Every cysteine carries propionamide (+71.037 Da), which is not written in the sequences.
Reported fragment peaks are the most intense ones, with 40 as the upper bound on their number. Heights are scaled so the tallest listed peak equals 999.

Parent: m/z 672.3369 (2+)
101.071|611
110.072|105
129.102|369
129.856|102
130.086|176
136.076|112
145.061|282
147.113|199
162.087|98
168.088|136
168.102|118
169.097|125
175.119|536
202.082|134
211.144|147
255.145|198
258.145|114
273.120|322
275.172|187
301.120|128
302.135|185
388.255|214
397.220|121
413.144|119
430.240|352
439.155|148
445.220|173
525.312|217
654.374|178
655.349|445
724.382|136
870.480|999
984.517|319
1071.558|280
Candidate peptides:
1. SGQSNPTFHLQK (99%)
Calculated mass: 1342.6630 Da | Precursor error: -2.8 ppm | Bond coverage: 8 of 11 | Species: Bos taurus | Order taken from the database: S1-G2, P6-F8
Interpreted peaks: {"147.113": "y1", "275.172": "y2", "388.255": "y3", "525.312": "y4", "870.480": "y7", "984.517": "y8", "1071.558": "y9", "145.061": "b2", "273.120": "b3", "129.102": "y1-H2O", "130.086": "y1-NH3", "258.145": "y2-NH3", "655.349": "y5-NH3", "202.082": "int. SN", "724.382": "int. PTFHLQ", "101.071": "Q immonium", "110.072": "H immonium"}

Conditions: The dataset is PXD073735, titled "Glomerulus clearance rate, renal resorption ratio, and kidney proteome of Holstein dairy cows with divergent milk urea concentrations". In terms of species, the sample is from Bos taurus. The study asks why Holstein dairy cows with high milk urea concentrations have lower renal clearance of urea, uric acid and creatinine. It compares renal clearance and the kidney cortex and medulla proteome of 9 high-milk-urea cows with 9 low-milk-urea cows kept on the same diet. Protein cleavage by trypsin. The measurements were made on Q Exactive HF.